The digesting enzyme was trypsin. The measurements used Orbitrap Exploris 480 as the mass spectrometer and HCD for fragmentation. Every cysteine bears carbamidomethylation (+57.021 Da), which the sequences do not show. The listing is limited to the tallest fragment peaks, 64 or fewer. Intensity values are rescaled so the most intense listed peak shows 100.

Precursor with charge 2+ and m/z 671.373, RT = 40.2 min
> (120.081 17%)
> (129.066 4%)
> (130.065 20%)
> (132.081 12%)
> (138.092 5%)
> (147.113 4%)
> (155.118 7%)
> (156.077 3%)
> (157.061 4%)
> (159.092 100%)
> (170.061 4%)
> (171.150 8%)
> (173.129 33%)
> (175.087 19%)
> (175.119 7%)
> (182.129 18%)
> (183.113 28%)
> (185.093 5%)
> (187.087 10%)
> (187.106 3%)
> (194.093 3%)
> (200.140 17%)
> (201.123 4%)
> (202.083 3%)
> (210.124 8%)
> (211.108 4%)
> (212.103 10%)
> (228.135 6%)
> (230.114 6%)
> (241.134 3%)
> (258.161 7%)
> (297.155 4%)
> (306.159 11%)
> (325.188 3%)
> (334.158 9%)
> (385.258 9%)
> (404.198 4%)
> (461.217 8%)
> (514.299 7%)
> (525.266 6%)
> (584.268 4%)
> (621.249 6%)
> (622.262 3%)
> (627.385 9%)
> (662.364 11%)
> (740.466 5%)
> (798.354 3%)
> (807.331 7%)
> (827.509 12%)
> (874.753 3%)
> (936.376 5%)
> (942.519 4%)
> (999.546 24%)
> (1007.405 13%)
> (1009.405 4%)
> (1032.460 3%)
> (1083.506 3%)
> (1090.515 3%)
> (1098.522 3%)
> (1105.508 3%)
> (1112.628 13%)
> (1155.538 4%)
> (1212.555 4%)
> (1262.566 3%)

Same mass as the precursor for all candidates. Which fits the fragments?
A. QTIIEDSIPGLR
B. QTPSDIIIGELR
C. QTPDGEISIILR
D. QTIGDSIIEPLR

D.

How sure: very high, 99%
Fragment assignments: y1 = 175.119; y3 = 385.258; y4 = 514.299; y5 = 627.385; y6 = 740.466; y7 = 827.509; y8 = 942.519; y9 = 999.546; y10 = 1112.628; b2 = 230.114; b2-H2O = 212.103; b3-H2O = 325.188; b6-H2O = 584.268; precursor-H2O++ = 662.364